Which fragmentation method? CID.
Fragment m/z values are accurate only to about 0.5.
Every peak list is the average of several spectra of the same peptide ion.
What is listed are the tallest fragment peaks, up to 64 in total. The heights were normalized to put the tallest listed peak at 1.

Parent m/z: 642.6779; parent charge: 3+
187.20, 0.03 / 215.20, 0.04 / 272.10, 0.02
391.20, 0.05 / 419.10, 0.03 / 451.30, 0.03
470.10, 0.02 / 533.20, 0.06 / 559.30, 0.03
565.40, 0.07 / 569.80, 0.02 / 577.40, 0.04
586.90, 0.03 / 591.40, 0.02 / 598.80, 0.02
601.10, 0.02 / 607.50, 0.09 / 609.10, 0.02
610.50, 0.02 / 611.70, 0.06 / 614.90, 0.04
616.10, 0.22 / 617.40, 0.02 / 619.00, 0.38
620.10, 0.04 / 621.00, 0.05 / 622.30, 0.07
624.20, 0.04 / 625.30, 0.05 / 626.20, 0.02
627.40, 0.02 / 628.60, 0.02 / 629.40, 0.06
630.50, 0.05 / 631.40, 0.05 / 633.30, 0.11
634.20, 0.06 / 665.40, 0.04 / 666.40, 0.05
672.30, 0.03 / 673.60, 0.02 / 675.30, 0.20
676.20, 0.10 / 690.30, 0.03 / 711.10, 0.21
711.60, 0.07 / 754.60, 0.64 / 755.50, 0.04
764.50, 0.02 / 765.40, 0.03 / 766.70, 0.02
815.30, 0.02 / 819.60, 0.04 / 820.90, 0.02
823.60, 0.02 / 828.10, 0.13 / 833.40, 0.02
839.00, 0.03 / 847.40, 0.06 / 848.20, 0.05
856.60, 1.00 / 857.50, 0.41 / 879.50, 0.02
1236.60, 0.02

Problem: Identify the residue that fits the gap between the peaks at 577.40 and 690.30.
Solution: A residue mass of 113.08, that of leucine or isoleucine (L/I), matches the observed gap of 112.90.

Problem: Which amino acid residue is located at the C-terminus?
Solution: It is arginine (R).

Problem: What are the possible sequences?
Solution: TLGFSAIPLHGQLSQSNR (almost certain, 99%)

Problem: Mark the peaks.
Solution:
591.40  y5
1236.60  y11
619.00  y11²⁺
675.30  y12²⁺
711.10  y13²⁺
754.60  y14²⁺
828.10  y15²⁺
856.60  y16²⁺
215.20  b2
419.10  b4
577.40  b6
690.30  b7
559.30  b6-H2O
672.30  b7-H2O
187.20  a2

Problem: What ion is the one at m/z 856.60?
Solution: Identity of m/z 856.60: y16²⁺ - the last 16 residues (GFSAIPLHGQLSQSNR), charge 2+.